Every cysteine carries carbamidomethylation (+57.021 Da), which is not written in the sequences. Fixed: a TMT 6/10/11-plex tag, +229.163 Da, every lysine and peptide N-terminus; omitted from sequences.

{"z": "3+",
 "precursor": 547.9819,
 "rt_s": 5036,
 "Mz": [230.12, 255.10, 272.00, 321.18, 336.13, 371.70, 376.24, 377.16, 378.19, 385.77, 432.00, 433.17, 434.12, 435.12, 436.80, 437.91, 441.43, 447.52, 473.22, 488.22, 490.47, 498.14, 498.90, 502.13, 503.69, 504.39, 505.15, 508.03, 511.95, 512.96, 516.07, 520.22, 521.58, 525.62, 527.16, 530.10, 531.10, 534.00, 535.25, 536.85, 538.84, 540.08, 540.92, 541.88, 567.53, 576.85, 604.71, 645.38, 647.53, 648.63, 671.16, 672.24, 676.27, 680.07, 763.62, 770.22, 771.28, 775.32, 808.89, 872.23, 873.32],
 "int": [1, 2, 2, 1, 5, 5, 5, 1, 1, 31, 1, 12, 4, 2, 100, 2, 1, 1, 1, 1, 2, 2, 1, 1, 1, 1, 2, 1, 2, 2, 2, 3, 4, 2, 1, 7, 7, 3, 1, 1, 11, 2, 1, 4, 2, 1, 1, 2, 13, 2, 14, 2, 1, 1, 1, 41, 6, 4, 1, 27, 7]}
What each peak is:
y7 2+	436.80
b5	770.22
b5 2+	385.77
y7	872.23
b4 or y11 2+	671.16
y7 M+1	873.32
b5 M+1	771.28
y6	775.32
Top hit: AIQEVPPGIFWR (confidence 90%)
Formula: C76[13C]4H121N18[15N]O18
Monoisotopic mass: 1640.9242 Da
Precursor mass error: -0.2 ppm
Explained intensity: 62%
Bond coverage: 2 of 11
Species: Mus musculus
Residues whose order the peaks leave open: A1-V5, P7-R12

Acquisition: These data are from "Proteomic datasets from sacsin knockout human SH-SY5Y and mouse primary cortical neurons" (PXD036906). Species: Mus musculus. Proteins were cut into peptides with trypsin. Note that fragmentation was by CID. Low-resolution MS/MS; allow 0.5 m/z on fragment masses.